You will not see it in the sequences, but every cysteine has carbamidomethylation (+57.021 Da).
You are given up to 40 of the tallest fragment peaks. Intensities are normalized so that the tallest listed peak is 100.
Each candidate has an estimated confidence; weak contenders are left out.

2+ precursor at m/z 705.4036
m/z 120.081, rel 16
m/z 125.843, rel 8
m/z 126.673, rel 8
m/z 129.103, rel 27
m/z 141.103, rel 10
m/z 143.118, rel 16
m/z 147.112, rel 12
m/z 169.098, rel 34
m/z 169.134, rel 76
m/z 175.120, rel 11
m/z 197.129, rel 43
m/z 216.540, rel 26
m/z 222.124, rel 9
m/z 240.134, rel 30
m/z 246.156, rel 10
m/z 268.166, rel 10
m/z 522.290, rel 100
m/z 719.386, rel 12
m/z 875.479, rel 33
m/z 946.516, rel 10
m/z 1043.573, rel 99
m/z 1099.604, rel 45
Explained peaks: y1-H2O at 129.103; internal PA-CO at 141.103; a2 at 143.118; y1 at 147.112; internal PA at 169.098; internal VP-CO at 169.134; internal VP at 197.129; b3 at 268.166; y11++ at 522.290; y7 at 719.386; y9 at 875.479; y10 at 946.516; y11 at 1043.573
Ranked matches:
- AVPVPAGVTATIADK, probability 90%
Chemical formula: C63H108N16O20
Residues the ladder does not order: A1-P3, G7-V8, T9-D14

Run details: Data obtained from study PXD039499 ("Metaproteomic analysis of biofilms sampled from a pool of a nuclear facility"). Biofilms were scraped from the walls of a nuclear facility storage pool at four locations. Each sample was analysed once by metaproteomics to identify taxa and compare the functions of the two main genera. Conditions of this sample: organism: biofilm bacterial community (Sphingomonas, Caulobacter, Acidovorax); material: biofilm scraped from pool wall; setting: storage pool for radioactive materials in a nuclear facility. Digested with trypsin. Analysis was carried out on Q Exactive HF.